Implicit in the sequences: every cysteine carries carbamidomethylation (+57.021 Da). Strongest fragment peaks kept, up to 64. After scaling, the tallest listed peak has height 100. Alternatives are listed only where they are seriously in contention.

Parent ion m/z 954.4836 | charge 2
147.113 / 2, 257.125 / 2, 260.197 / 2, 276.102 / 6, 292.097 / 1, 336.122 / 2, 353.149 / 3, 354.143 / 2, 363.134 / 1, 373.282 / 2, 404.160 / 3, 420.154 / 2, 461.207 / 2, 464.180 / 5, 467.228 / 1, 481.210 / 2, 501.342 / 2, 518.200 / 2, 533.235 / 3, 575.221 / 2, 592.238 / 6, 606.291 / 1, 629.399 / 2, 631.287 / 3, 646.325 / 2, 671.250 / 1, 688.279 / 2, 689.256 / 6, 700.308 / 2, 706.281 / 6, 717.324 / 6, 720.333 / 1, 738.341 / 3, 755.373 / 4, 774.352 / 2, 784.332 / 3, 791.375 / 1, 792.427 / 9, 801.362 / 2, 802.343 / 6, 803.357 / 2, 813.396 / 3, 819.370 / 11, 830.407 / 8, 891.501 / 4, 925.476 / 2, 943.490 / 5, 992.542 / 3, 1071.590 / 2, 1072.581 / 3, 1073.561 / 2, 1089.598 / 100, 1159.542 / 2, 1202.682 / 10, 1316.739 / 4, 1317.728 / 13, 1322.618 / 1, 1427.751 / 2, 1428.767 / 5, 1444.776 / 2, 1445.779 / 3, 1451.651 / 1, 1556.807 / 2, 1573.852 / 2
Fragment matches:
147.11 → y1
260.20 → y2
373.28 → y3
501.34 → y4
629.40 → y5
792.43 → y6
891.50 → y7
992.54 → y8
1089.60 → y9
1202.68 → y10
1316.74 → y11
1444.78 → y12
336.12 → b3
464.18 → b4
592.24 → b5
706.28 → b6
819.37 → b7
1071.59 → y9-H2O
1072.58 → y9-NH3
1427.75 → y12-NH3
575.22 → b5-NH3
688.28 → b6-H2O
689.26 → b6-NH3
755.37 → b7-CH4SO
801.36 → b7-H2O
802.34 → b7-NH3
791.38 → a7
257.13 → internal-QQ
276.10 → internal-M[+15.9949]Q
292.10 → internal-M[+31.9898]Q
363.13 → internal-SM[+15.9949]Q
404.16 → internal-M[+15.9949]QQ
420.15 → internal-M[+31.9898]QQ
461.21 → internal-PTVM[+31.9898]
518.20 → internal-M[+15.9949]QQN
717.32 → internal-PTVM[+31.9898]QQ
1445.78 → y12 isotope
Top candidate: TSM[+15.9949]QQNIPTVM[+31.9898]QQLLK
Assignment confidence: strong, 90%
Mods: oxidation on M3 and dioxidation on M11
Precursor error: +1.8 ppm
Intensity explained: 74%
Organism: Sordaria macrospora

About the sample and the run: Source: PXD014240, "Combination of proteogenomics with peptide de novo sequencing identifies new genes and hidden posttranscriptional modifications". Sample organism: Sordaria macrospora. Conditions of this sample: strain: R19027 (wild type); genotype: wild type; genome: PRJNA391581; material: mycelium; time: 7 days; medium: BMM liquid medium; method: trypsin digestion, pH 8. enzyme=trypsin.